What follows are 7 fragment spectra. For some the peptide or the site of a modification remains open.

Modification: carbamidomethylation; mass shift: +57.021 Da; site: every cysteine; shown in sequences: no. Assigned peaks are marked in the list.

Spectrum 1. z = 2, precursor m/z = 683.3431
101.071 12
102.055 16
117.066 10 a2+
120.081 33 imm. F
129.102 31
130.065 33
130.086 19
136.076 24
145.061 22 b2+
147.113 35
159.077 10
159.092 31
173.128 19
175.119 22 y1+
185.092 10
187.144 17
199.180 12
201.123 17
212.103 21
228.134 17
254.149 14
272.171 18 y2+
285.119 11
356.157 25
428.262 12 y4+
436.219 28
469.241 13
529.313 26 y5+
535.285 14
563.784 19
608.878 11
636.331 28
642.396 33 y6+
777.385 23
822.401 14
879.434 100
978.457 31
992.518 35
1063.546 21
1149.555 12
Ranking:
* SGSDFDIITGVPR selected as M+2 | fairly confident
PTMs: none; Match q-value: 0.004; Source protein: RING-type E3 ubiquitin transferase (Tb10.70.3100, Q38BI4); Neutral mass: 1364.672 Da (M+2 peak)

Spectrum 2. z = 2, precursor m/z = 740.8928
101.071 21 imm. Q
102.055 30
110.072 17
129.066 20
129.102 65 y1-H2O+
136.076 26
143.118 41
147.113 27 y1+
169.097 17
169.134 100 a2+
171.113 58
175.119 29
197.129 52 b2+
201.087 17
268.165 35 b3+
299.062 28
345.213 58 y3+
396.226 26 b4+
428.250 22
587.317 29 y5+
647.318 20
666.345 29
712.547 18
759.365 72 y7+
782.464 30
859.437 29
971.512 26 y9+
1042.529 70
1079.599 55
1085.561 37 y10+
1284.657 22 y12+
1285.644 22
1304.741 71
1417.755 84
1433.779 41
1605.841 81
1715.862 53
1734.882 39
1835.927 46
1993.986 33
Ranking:
* PVAQNLVGDNQPTK | confident
PTMs: none; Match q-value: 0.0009; Source protein: Variant surface glycoprotein MITAT 1.2 (P26332); Neutral mass: 1479.771 Da

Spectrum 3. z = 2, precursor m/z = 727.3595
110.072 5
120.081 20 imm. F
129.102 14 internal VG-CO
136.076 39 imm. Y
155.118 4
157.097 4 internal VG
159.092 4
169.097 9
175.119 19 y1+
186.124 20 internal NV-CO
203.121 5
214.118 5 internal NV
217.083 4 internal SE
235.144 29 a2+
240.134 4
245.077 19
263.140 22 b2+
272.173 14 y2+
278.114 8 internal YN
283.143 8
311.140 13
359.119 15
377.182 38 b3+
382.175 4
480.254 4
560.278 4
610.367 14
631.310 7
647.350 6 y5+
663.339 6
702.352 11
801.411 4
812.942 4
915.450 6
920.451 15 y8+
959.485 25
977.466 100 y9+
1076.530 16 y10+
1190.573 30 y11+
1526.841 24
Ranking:
* VYNVGGSEFEVPR selected as M+1 | confident
PTMs: none; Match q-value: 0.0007; Source protein: Mitogen-activated protein kinase (Tb08.10J17.940, Q580X5); Neutral mass: 1452.704 Da (M+1 peak)

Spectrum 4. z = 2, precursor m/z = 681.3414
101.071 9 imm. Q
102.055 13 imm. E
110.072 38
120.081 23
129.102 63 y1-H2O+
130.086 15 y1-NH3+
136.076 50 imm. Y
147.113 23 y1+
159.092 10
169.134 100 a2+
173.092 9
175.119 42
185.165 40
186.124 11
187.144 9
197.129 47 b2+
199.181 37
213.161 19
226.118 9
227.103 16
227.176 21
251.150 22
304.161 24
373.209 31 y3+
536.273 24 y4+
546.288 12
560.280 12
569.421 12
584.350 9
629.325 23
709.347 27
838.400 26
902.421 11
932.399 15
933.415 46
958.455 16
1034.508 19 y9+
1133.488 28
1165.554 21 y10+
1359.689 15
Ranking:
* PVMGDVQVYPEK | fairly confident
PTMs: none; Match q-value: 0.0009; Source protein: Elongation factor 2 (Tb10.70.2650, Q38BE4); Neutral mass: 1360.668 Da

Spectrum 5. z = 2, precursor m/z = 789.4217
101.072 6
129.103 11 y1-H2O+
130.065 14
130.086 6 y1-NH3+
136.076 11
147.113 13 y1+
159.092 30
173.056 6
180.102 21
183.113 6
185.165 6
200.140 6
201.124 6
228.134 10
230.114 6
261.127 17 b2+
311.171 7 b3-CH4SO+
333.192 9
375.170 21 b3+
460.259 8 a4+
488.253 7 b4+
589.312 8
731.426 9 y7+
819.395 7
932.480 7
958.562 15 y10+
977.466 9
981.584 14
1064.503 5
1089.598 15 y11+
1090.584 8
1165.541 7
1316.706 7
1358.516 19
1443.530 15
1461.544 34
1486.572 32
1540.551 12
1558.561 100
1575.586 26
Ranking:
* LM(+15.99)NIMGAVSVADIVK selected as M+1 | fairly confident
PTMs: oxidation on M2; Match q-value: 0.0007; Source protein: CCT-beta (Tb11.42.0003, Q386W9); Neutral mass: 1576.829 Da (M+1 peak)

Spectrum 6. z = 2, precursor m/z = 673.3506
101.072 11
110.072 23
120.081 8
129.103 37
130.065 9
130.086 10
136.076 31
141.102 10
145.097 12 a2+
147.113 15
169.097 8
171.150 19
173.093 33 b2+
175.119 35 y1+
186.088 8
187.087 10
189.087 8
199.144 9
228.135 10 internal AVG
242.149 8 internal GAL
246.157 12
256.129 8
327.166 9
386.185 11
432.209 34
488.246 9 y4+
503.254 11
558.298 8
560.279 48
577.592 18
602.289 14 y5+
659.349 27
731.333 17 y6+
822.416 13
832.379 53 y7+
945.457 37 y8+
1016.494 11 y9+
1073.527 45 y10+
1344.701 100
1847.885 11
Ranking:
* TAVGALTENPSER selected as M+1 | fairly confident
PTMs: none; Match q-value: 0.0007; Neutral mass: 1344.687 Da (M+1 peak)

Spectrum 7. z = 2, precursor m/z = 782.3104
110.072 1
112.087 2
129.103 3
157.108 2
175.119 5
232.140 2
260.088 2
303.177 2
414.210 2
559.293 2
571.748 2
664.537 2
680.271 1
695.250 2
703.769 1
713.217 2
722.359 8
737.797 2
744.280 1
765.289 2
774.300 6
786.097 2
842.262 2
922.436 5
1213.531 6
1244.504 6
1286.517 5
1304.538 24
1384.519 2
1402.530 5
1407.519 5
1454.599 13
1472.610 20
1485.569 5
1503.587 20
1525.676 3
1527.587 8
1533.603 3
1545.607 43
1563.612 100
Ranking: no confident match
Neutral mass: 1562.606 Da

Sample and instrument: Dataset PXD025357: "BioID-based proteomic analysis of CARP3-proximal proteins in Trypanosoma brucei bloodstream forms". The specimen is from Trypanosoma brucei. The digestion used trypsin. The mass spectrometer was Q Exactive. Fragment peaks have been charge-reduced to 1+ wherever their charge could be determined.